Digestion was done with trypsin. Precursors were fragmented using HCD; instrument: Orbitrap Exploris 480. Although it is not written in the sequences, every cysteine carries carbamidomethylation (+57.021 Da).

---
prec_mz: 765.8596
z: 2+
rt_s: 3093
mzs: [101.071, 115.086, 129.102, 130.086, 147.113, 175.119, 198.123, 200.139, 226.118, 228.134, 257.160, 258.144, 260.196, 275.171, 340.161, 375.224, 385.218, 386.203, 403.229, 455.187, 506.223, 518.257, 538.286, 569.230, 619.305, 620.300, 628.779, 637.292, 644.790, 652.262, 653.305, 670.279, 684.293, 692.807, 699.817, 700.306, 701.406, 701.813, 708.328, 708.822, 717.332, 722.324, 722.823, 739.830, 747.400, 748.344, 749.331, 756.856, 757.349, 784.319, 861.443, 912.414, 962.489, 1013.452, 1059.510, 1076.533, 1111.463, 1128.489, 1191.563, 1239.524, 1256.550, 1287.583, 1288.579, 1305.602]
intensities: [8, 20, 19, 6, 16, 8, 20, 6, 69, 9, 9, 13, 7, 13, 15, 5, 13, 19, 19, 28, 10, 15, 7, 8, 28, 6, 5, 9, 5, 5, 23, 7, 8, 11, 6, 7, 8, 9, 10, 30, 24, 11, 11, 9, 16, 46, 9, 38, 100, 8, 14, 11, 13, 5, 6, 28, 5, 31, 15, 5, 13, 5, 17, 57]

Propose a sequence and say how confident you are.
PQNDNTNKTDQQK
Confidence in the match: 99%
Other possibilities: none in contention

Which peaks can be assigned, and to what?
| m/z | ion |
|---|---|
| 101.071 | immonium Q |
| 129.102 | y1-H2O |
| 130.086 | y1-NH3 |
| 147.113 | y1 |
| 198.123 | a2 |
| 226.118 | b2 |
| 257.160 | y2-H2O |
| 258.144 | y2-NH3 |
| 275.171 | y2 |
| 340.161 | b3 |
| 385.218 | y3-H2O |
| 386.203 | y3-NH3 |
| 403.229 | y3 |
| 455.187 | b4 |
| 518.257 | y4 |
| 569.230 | b5 |
| 619.305 | y5 |
| 628.779 | b11++ |
| 644.790 | y11-NH3++ |
| 652.262 | b6-H2O |
| 653.305 | y11++ |
| 670.279 | b6 |
| 684.293 | b12-NH3++ |
| 692.807 | b12++ |
| 708.328 | y12-H2O++ |
| 708.822 | y12-NH3++ |
| 717.332 | y12++ |
| 747.400 | y6 |
| 756.856 | precursor-H2O++ |
| 757.349 | precursor-NH3++ |
| 784.319 | b7 |
| 861.443 | y7 |
| 912.414 | b8 |
| 962.489 | y8 |
| 1059.510 | y9-NH3 |
| 1076.533 | y9 |
| 1111.463 | b10-NH3 |
| 1128.489 | b10 |
| 1191.563 | y10 |
| 1239.524 | b11-NH3 |
| 1256.550 | b11 |
| 1287.583 | y11-H2O |
| 1288.579 | y11-NH3 |
| 1305.602 | y11 |

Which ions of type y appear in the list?
y1, y2, y3, y4, y5, y6, y7, y8, y9, y10, y11 and y12.

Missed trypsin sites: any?
The number of missed sites is 1: after K8.

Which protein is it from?
Cell surface protein (BILFYP9_03248, A0A6N2WDJ3, Bacteroides intestinalis), residues 461 to 473 (not unique: other genes encoding it, 6).